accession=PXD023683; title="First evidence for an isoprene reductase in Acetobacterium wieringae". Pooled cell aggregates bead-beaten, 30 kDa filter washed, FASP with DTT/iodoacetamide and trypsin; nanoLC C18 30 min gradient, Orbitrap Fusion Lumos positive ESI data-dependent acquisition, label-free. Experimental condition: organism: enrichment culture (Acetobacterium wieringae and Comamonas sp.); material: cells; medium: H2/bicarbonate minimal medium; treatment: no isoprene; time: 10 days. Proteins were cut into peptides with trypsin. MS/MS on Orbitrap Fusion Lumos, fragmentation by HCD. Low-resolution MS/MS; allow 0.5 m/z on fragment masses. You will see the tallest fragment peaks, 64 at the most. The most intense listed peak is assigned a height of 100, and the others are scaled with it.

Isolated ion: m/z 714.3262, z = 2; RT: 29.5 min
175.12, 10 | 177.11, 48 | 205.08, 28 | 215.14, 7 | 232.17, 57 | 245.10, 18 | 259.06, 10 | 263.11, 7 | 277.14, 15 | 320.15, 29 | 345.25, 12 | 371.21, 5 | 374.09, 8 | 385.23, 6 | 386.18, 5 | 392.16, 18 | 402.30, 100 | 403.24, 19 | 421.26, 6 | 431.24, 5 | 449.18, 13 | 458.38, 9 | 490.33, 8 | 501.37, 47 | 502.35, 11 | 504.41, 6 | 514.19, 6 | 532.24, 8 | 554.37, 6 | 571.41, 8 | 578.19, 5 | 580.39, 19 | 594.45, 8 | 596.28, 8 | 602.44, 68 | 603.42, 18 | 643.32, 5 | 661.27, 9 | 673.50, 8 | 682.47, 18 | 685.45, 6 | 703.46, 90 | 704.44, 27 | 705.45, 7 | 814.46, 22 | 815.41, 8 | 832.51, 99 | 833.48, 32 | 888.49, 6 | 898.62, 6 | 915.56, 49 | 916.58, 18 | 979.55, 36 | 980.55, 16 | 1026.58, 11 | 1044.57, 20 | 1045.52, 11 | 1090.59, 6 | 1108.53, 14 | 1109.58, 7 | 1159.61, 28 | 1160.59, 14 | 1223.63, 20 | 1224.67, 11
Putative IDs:
1. GFDEM(+15.99)ETTVGIGR (high, 99%)
Formula: C59H94N16O23S
Mass error: -1.4 ppm
Share of listed intensity explained: 71%
Bond coverage: 11 of 12
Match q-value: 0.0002
Measured neutral mass: 1426.638 Da
Residues the ladder does not order: G1-F2
What each peak is: 175.12 is y1, 177.11 is a2, 205.08 is b2, 215.14 is y2-NH3, 232.17 is y2, 320.15 is b3, 345.25 is y3, 385.23 is y4-NH3, 402.30 is y4, 403.24 is y4 iso1, 421.26 is a4, 431.24 is b4-H2O, 449.18 is b4, 490.33 is y9++, 501.37 is y5, 502.35 is y5 iso1, 578.19 is b5-H2O, 596.28 is b5, 602.44 is y6, 603.42 is y6 iso1, 685.45 is y7-H2O, 703.46 is y7, 704.44 is y7 iso1, 814.46 is y8-H2O, 832.51 is y8, 833.48 is y8 iso1, 979.55 is y9, 980.55 is y9 iso1, 1026.58 is b9, 1090.59 is y10-H2O, 1108.53 is y10, 1109.58 is y10 iso1, 1223.63 is y11, 1224.67 is y11 iso1